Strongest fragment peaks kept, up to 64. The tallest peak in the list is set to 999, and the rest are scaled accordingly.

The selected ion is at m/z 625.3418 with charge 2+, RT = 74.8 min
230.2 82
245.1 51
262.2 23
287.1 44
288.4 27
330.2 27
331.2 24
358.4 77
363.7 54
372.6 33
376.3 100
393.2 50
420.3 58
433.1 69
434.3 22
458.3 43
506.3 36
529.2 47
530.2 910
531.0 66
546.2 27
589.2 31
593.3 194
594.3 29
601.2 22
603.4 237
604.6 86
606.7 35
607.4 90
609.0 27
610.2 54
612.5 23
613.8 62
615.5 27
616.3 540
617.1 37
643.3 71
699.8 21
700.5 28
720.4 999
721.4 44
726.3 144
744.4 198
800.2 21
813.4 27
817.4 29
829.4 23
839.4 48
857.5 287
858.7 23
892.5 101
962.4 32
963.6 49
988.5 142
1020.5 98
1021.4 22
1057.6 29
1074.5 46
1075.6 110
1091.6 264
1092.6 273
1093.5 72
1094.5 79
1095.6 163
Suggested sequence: [TMT6plex]-GAGDITIMSR
Posterior probability: 99%
Modified residues: a TMT 6/10/11-plex tag on the N-terminus | Monoisotopic mass: 1248.6699 Da | Mass error: -0.7 ppm | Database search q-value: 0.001 | Observed mass: 1248.669 Da | Residues the ladder does not order: G3-D4
Assignments:
245.1  y2-NH3+
262.2  y2+
287.1  b1+
330.2  a2+
358.4  b2+
393.2  y3+
506.3  y4+
530.2  b4+
589.2  y5-H2O+
607.4  y5+
616.3  precursor-H2O++
643.3  b5+
720.4  y6+
721.4  y6+ iso1
726.3  b6-H2O+
744.4  b6+
817.4  y7-H2O+
839.4  b7-H2O+
857.5  b7+
892.5  y8+
963.6  y9+
988.5  b8+
1057.6  b9-H2O+
1075.6  b9+

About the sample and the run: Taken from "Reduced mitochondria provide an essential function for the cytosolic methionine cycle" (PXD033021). Sample organism: Paratrimastix pyriformis. The study maps the subcellular proteome of the free-living anaerobic flagellate Paratrimastix pyriformis, which has reduced mitochondria, using LOPIT. Differential centrifugation fractions were TMT-labelled, pooled into one multiplex and split into high-pH reversed-phase fractions, to assign proteins to organelles including those of one-carbon folate metabolism. Sample details: material: cells; tmt channels: differential centrifugation subcellular fractions (LOPIT). Digestion enzyme: trypsin. Instrument: Orbitrap Fusion; fragmentation: CID. MS2 resolution: low (0.5 m/z tolerance).